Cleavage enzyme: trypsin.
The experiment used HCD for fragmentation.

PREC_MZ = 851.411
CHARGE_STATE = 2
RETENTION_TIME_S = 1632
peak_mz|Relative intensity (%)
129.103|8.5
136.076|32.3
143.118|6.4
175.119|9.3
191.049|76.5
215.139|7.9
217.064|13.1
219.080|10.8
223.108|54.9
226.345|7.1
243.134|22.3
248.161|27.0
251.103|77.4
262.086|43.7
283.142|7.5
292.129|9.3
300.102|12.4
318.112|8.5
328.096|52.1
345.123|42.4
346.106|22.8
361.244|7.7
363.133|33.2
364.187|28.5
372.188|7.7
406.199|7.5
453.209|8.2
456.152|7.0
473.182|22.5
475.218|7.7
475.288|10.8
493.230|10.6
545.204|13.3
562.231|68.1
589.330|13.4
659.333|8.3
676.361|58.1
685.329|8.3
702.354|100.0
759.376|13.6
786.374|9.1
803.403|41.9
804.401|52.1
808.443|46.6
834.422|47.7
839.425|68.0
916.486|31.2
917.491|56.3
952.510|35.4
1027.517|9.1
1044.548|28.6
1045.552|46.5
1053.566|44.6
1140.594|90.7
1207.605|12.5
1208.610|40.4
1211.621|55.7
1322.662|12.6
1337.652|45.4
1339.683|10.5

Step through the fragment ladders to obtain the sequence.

For precursor m/z 851.411 and charge 2+: neutral mass 1700.807 Da.

Reading from the C-terminal end, the y series starts at water plus a proton (19.018):
y2 248.161: +229.143 = a gap (could be K + T, in either order)
y3 361.244: +113.083 = L/I
y4 475.288: +114.044 = N
y5 589.330: +114.042 = N
y6 676.361: +87.031 = S
y7 839.425: +163.064 = Y
y8 952.510: +113.085 = L/I
y9 1053.566: +101.056 = T
y10 1140.594: +87.028 = S
y11 1211.621: +71.027 = A
y12 1339.683: +128.062 = Q
MH+ exceeds the last y ion by 362.13, corresponding to a gap, left open

The b series is read from the N-terminus and starts from a proton (1.007):
b1 191.049: +190.042 = M(+15.99) with the terminal +43.01
b2 262.086: +71.037 = A
b3 363.133: +101.047 = T
b5 562.231: +199.098 = a gap (could be A + Q, in either order)

Sequence with mass gaps: (carb)-M(ox)ATQASTLYSNNL[gap 229.143]. L is written for L/I.

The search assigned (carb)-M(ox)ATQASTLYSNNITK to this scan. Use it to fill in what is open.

- TK: calculated 229.143, observed 229.143
Total: 1700.804 Da calculated, 1700.807 Da from the precursor.

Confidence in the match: 0.90
What each peak is: [(248.161, "y2 +TK"), (361.244, "y3 +I"), (475.288, "y4 +N"), (589.330, "y5 +N"), (676.361, "y6 +S"), (839.425, "y7 +Y"), (952.510, "y8 +L"), (1053.566, "y9 +T"), (1140.594, "y10 +S"), (1211.621, "y11 +A"), (1339.683, "y12 +Q"), (191.049, "b1 +(carb)-M(ox)"), (262.086, "b2 +A"), (363.133, "b3 +T"), (562.231, "b5 +QA"), (129.103, "y1-18"), (659.333, "y6-17"), (1322.662, "y12-17"), (345.123, "b3-18"), (473.182, "b4-18"), (545.204, "b5-17"), (215.139, "TL internal"), (223.108, "YS-28 internal"), (251.103, "YS internal"), (364.187, "LYS internal"), (372.188, "ATQA internal"), (136.076, "imm Y")]